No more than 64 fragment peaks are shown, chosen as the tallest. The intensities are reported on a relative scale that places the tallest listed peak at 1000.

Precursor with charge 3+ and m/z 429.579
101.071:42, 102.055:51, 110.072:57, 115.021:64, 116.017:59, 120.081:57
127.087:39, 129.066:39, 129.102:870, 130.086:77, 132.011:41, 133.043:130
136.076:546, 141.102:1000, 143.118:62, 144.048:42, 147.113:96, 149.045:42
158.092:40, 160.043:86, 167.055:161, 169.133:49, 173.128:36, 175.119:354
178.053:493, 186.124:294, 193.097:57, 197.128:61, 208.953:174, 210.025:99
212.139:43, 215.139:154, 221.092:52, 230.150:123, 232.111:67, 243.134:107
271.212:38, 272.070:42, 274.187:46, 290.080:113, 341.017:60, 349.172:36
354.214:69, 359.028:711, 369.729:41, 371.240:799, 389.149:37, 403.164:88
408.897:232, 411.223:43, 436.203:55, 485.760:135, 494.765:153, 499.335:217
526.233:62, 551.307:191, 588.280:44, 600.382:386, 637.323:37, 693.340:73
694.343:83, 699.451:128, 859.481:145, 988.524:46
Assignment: (+57.02)-KIEC(+57.02)VTKPVR, medium; alternatively K(+57.02)IEC(+57.02)VTKPVR, very low
Too few site-determining ions to place the modification firmly.
Neutral mass: 1285.715 Da
Peak labels, taking the likeliest candidate: 102.055 -> E immonium | 133.043 -> C(cam) immonium | 141.102 -> b2-H2O++ | 158.092 -> y1-NH3 | 169.133 -> int PV-CO | 175.119 -> y1 | 186.124 -> b1 | 197.128 -> int PV | 212.139 -> int TK-H2O | 215.139 -> int IE-CO | 230.150 -> int TK | 243.134 -> int IE | 271.212 -> a2 | 272.070 -> int EC(+57.02)-H2O | 274.187 -> y2 | 290.080 -> int EC(+57.02) | 354.214 -> y3-NH3 | 371.240 -> y3 | 389.149 -> int EC(+57.02)V | 403.164 -> int IEC(+57.02) | 411.223 -> b3-NH3 | 485.760 -> y8-H2O++ | 494.765 -> y8++ | 499.335 -> y4 | 551.307 -> y9++ | 588.280 -> b4 | 600.382 -> y5 | 699.451 -> y6 | 859.481 -> y7 | 988.524 -> y8

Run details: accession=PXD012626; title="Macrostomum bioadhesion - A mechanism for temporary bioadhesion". Sample species: Macrostomum lignano. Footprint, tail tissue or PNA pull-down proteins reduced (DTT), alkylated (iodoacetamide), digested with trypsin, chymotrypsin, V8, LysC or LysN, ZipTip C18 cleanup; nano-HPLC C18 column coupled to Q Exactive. Recorded for this sample: strain: DV1; material: adhesive footprints. Protein digestion was performed with trypsin. Instrument: Q Exactive; fragmentation: HCD.